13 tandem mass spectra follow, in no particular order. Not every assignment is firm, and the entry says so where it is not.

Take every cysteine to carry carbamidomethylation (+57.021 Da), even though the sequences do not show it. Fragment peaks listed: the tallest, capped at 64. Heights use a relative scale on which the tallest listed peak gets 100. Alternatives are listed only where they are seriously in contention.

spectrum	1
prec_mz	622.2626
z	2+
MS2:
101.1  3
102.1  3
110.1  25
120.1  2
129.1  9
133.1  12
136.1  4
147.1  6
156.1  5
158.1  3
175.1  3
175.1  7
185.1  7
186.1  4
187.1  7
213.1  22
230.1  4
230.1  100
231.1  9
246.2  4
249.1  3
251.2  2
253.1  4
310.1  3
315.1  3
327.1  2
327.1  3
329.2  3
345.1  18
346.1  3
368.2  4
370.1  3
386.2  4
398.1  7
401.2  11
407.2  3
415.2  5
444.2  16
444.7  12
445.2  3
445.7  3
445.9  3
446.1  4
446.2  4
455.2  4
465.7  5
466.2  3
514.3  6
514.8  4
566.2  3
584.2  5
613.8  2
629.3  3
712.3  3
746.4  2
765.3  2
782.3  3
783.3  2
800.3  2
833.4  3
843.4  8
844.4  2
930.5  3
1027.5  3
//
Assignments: none
First choice: no peptide assigned
Precursor neutral mass: 1242.511 Da

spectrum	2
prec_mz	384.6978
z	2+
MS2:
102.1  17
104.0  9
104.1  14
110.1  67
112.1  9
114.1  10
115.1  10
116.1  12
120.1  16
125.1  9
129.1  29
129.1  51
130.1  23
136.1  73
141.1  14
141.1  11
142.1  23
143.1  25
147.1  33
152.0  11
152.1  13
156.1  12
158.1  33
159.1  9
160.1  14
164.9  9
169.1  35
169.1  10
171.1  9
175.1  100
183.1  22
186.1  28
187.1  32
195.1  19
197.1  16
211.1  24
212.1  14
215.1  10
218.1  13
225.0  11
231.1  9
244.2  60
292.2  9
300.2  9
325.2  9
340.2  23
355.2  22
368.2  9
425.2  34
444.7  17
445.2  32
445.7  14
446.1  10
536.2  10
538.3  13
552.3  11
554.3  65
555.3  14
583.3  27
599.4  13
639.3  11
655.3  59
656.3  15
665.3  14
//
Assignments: none
First choice: no peptide assigned
Precursor neutral mass: 767.381 Da

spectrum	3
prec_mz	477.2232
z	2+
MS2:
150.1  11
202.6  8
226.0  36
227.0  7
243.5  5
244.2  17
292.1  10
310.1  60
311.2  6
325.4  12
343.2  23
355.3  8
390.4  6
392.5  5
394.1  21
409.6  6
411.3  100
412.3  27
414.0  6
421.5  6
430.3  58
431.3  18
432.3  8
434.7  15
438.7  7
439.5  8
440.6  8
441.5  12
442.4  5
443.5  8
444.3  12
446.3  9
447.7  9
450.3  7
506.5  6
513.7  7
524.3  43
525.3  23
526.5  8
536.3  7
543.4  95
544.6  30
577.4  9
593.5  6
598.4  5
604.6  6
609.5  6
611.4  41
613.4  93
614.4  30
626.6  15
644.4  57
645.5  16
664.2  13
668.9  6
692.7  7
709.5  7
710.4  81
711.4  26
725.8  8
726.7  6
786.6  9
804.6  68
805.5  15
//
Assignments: y2 310.1 | y3 411.3 | y4 524.3 | y5 611.4 | b2 343.2 | b3 430.3 | b4 543.4 | b5 644.4 | y4-H2O 506.5 | y5-H2O 593.5 | b2-H2O 325.4 | b3+i 431.3 | b4+i 544.6 | b5+i 645.5
First choice: VY[+79.9663]SITYK
Assignment confidence: 95%
Mods: phosphorylation on Y2; Error: +1.2 ppm; Precursor neutral mass: 952.432 Da

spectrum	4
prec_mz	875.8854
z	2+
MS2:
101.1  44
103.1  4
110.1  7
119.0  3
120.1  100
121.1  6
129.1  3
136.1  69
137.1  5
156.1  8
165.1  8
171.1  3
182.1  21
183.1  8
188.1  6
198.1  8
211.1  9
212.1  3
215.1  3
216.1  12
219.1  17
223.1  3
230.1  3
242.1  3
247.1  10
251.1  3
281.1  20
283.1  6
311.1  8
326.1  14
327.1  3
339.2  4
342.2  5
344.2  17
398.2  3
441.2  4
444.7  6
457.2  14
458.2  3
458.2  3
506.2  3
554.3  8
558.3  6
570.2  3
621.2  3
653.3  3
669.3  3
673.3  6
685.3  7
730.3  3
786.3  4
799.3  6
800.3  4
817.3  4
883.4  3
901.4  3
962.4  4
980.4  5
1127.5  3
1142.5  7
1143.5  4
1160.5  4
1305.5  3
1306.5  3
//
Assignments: none
First choice: unidentified
Precursor neutral mass: 1749.756 Da

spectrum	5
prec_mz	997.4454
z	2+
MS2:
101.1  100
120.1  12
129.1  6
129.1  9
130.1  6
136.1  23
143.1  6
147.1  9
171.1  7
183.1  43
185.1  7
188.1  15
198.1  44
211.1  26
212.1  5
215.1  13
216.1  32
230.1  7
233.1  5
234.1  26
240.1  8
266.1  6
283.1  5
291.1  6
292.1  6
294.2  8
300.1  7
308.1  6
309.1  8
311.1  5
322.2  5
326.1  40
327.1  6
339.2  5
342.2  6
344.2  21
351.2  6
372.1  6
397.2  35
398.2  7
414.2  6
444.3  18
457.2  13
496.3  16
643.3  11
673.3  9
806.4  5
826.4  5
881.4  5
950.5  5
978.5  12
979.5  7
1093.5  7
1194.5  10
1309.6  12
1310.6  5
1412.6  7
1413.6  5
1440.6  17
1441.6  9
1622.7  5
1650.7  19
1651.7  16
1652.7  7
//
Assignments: none
First choice: no confident match
Precursor neutral mass: 1992.876 Da

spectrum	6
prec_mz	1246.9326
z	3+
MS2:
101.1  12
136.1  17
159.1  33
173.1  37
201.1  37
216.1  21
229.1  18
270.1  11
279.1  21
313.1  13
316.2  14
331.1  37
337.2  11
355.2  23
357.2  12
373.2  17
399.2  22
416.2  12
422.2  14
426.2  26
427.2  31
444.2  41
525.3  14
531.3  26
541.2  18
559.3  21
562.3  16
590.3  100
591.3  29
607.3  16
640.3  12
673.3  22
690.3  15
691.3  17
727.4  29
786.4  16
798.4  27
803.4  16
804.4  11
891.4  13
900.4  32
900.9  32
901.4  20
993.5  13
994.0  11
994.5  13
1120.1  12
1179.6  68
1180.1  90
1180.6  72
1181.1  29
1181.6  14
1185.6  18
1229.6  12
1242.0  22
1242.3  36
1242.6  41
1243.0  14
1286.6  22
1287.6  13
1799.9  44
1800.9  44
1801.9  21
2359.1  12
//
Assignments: none
First choice: no reliable match
Precursor neutral mass: 3737.776 Da

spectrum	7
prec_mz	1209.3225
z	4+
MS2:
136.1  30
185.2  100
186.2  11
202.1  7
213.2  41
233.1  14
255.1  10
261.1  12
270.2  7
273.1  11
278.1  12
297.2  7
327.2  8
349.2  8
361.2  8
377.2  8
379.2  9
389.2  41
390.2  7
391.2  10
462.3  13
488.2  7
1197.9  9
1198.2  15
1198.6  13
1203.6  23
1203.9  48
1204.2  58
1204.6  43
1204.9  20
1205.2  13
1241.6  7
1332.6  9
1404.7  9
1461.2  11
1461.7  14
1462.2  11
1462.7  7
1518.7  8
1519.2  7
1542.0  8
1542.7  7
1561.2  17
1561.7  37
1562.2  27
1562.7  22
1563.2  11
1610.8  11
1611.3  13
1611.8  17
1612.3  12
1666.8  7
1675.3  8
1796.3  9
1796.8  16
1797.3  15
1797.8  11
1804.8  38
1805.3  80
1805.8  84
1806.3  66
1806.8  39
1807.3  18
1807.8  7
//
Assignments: none
First choice: not identified
Precursor neutral mass: 4833.261 Da

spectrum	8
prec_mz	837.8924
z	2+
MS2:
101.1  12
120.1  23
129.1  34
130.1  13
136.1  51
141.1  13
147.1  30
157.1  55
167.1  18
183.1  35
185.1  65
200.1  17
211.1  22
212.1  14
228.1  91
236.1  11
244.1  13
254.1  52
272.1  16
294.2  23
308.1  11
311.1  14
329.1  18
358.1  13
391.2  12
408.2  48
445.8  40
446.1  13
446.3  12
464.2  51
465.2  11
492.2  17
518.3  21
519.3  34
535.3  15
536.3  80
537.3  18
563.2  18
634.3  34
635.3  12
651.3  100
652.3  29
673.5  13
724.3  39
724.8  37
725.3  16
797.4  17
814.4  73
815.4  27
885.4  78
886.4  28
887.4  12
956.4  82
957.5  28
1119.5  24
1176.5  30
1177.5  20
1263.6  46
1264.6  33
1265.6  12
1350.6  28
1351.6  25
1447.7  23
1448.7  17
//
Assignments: none
First choice: unidentified
Precursor neutral mass: 1673.770 Da

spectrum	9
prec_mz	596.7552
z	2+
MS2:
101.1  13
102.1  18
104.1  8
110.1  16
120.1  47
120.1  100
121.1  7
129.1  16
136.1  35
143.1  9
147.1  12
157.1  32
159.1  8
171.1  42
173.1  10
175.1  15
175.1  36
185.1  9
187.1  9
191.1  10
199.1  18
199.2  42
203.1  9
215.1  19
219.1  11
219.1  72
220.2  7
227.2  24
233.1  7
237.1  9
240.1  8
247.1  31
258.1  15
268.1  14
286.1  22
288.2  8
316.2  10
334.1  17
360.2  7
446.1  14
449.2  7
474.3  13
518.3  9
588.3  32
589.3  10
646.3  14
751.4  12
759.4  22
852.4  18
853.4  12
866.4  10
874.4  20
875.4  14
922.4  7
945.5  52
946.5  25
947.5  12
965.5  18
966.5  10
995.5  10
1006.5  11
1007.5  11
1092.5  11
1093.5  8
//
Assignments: none
First choice: not identified
Precursor neutral mass: 1191.496 Da

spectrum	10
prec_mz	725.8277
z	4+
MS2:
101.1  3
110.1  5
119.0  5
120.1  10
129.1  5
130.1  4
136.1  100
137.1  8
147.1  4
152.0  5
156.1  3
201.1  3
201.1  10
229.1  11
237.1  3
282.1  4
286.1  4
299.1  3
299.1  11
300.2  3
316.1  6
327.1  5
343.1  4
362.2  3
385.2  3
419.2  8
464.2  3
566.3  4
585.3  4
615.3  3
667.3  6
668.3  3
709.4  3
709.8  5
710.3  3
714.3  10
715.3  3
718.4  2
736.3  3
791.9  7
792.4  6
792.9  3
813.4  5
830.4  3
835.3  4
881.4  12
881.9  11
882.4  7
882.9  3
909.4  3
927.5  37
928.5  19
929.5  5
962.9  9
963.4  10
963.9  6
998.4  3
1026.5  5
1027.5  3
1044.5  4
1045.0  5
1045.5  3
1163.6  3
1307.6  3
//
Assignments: none
First choice: not identified
Precursor neutral mass: 2899.282 Da

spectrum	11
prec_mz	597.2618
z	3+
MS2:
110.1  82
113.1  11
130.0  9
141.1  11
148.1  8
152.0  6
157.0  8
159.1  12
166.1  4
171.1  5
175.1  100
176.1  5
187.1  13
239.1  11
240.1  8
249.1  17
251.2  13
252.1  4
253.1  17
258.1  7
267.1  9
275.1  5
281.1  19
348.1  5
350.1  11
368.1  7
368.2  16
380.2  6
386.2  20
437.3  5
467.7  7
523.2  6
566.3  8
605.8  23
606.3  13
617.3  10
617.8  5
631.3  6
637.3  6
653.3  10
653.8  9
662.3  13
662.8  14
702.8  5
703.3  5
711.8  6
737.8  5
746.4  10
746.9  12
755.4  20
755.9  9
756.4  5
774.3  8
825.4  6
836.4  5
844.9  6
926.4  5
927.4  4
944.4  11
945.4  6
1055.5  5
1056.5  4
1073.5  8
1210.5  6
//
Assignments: y1 175.1 | y8 1055.5 | y9²⁺ 606.3 | y10²⁺ 662.8 | y12²⁺ 755.9 | b3 350.1 | b6²⁺ 368.2 | y1-H2O 157.0 | y10-H2O²⁺ 653.8 | y12-H2O²⁺ 746.9 | y13-H3PO4²⁺ 755.4 | b11-H3PO4²⁺ 617.8 | a2 251.2
First choice: T[+79.9663]PADLRQLIN[+0.9840]EDS[+79.9663]R at M+1
Assignment confidence: 45%
Next best: T[+79.9663]PADLRQLINEDS[+79.9663]R at M+2 - 35%; T[+79.9663]PADLRQ[+0.9840]LINEDS[+79.9663]R at M+1 - 10%
Precursor neutral mass: 1788.764 Da (M+1 peak)

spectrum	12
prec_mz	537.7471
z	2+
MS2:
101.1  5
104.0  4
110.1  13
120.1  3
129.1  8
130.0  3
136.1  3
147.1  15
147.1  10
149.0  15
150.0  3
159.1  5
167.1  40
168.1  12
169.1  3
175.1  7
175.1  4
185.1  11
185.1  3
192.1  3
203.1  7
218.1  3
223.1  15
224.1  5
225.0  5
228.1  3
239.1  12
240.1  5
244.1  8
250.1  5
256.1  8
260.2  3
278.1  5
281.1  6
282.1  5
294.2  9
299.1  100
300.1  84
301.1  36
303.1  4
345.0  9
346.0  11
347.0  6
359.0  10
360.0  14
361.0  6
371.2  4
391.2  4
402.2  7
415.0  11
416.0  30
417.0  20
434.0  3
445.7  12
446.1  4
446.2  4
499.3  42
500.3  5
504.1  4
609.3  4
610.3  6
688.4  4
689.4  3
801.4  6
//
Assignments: none
First choice: unidentified
Precursor neutral mass: 1073.480 Da

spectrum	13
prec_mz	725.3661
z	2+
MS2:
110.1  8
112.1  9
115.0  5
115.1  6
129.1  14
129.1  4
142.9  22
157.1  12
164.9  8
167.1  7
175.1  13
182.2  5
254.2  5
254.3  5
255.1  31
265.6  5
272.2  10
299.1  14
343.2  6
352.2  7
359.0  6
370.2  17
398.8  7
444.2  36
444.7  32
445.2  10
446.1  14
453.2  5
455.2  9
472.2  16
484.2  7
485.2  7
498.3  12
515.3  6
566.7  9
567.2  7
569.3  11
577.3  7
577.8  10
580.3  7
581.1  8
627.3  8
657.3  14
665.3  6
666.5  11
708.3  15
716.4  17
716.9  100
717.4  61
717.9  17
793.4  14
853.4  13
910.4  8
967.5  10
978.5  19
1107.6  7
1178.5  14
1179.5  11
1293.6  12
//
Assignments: y1 175.1 | y4 444.2 | y5 515.3 | y7 657.3 | y11 1107.6 | y12 1178.5 | y13 1293.6 | b2 272.2 | b3 343.2 | b7 793.4 | y1-H2O 157.1 | y5-NH3 498.3 | y6-NH3 569.3 | y10-H3PO4 910.4 | b2-H2O 254.3 | b2-NH3 255.1 | a1 129.1 | a10 978.5 | prec-H2O²⁺ 716.9 | y12+i 1179.5
First choice: RDAVPSS[+79.9663]AAAAVVR
Assignment confidence: 65%
Next best: RDAVPS[+79.9663]SAAAAVVR - 35%
Precursor neutral mass: 1448.718 Da

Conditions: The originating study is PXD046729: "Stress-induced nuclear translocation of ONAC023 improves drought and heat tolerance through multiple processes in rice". Species: Oryza sativa. The instrument used was LTQ Orbitrap Velos. Low-resolution MS/MS; allow 0.5 m/z on fragment masses.